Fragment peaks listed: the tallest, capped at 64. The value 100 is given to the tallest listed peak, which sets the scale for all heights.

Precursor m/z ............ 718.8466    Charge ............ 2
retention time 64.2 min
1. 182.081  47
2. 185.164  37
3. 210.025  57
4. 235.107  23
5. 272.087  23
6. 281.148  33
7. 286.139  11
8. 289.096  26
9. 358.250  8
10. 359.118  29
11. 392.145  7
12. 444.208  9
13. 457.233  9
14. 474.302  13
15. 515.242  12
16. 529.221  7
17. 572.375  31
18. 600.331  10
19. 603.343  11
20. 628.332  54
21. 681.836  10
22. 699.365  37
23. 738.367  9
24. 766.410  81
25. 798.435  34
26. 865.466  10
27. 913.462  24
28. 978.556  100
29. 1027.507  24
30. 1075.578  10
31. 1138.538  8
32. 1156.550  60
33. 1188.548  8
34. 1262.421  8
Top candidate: KEADAIAVDGGEVY [99%]
Mods: none; Precursor mass error: -3.1 ppm; Intensity explained: 45%; Backbone bonds with an ion: 9 of 13; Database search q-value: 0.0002; Termini: one end was not made by the enzyme; Residues the ladder does not order: K1-D4
Assignments:
1. 182.081  47 [y1]
2. 185.164  37 [n/a]
3. 210.025  57 [n/a]
4. 235.107  23 [n/a]
5. 272.087  23 [n/a]
6. 281.148  33 [y2]
7. 286.139  11 [internal AVD]
8. 289.096  26 [n/a]
9. 358.250  8 [n/a]
10. 359.118  29 [internal DGGE]
11. 392.145  7 [n/a]
12. 444.208  9 [b4]
13. 457.233  9 [b9++]
14. 474.302  13 [n/a]
15. 515.242  12 [b5]
16. 529.221  7 [n/a]
17. 572.375  31 [n/a]
18. 600.331  10 [a6]
19. 603.343  11 [n/a]
20. 628.332  54 [b6]
21. 681.836  10 [n/a]
22. 699.365  37 [b7]
23. 738.367  9 [n/a]
24. 766.410  81 [n/a]
25. 798.435  34 [b8]
26. 865.466  10 [n/a]
27. 913.462  24 [b9]
28. 978.556  100 [n/a]
29. 1027.507  24 [b11]
30. 1075.578  10 [n/a]
31. 1138.538  8 [b12-H2O]
32. 1156.550  60 [b12]
33. 1188.548  8 [n/a]
34. 1262.421  8 [n/a]

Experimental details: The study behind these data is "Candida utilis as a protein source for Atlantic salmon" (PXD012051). Species: Salmo salar. Conditions of this sample: material: blood plasma. Peptides were generated by digestion with trypsin. Measured on Q Exactive.